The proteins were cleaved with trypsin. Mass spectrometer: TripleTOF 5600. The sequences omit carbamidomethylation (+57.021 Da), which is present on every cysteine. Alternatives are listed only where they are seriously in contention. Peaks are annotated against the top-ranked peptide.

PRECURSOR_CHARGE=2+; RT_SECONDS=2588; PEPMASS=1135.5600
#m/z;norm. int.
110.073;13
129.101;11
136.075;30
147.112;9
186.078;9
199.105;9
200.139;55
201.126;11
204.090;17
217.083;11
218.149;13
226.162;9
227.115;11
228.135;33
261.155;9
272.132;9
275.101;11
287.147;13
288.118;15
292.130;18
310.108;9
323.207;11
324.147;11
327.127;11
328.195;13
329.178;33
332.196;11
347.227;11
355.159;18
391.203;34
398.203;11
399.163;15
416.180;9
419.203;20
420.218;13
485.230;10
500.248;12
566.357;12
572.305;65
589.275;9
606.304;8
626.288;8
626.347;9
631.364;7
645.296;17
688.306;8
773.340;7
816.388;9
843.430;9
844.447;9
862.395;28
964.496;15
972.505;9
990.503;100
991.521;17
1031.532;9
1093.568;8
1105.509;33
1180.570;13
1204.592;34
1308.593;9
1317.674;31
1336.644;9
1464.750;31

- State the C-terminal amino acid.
  K, that is, lysine.

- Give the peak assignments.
  * 147.11 = y1
* 218.15 = y2
* 572.31 = y5
* 843.43 = y7
* 990.50 = y8
* 1105.51 = y9
* 1204.59 = y10
* 1317.67 = y11
* 1464.75 = y12
* 228.14 = b2
* 391.20 = b3
* 129.10 = y1-H2O
* 201.13 = y2-NH3
* 328.20 = y3-H2O
* 329.18 = y3-NH3
* 972.51 = y8-H2O
* 200.14 = a2
* 217.08 = internal-SE
* 288.12 = internal-SEA
* 292.13 = internal-YQ
* 332.20 = internal-AFL
* 355.16 = internal-PEQ
* 419.20 = internal-DFR
* 136.08 = Imm-Y

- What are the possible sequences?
  NLYQSEAFLVDFRDPEQAK
Confidence: very strong, 99%
Alternatives: none

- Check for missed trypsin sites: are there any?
  1, after R13.

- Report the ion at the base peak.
  m/z 990.503: y8, the last 8 residues (FRDPEQAK), charge 1+.